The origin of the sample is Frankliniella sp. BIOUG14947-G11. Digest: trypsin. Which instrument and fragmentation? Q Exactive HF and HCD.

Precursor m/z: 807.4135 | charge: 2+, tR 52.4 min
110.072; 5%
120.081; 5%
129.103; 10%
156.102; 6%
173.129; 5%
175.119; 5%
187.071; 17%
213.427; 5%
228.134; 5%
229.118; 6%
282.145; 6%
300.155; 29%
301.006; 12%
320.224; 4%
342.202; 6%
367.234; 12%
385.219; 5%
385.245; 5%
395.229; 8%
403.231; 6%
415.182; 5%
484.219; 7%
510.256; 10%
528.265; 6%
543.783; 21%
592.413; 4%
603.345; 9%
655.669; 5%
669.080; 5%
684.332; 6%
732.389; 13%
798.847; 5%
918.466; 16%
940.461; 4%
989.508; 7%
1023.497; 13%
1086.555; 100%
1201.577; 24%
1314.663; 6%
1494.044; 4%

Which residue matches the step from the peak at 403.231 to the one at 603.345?
The observed gap, 200.114, agrees with the residue mass of lysine (K) with lactylation, 200.116.

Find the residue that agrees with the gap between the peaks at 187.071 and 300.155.
Observed 113.084, residue mass 113.084, matched to leucine or isoleucine (L/I).

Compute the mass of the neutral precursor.
The m/z less the proton mass (1.00728), all multiplied by 2, is 1612.812 Da.

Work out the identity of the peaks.
y3	403.231
y4	603.345
y5	732.389
y6	918.466
y7	989.508
y8	1086.555
y8++	543.783
y9	1201.577
y10	1314.663
b2	187.071
b3	300.155
b5	528.265
y1-H2O	129.103
y3-H2O	385.219
b3-H2O	282.145
b4-H2O	395.229
b5-H2O	510.256
internal LD	229.118
internal LLD	342.202
internal PAWE	484.219
internal PAWEK[Lactyl]	684.332

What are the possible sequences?
EGLLDPAWEK[Lactyl]QQK (90%)

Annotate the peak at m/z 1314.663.
m/z 1314.663 is due to y10, that is, the last 10 residues (LDPAWEKQQK), charge 1+.

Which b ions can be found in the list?
b2, b3 and b5.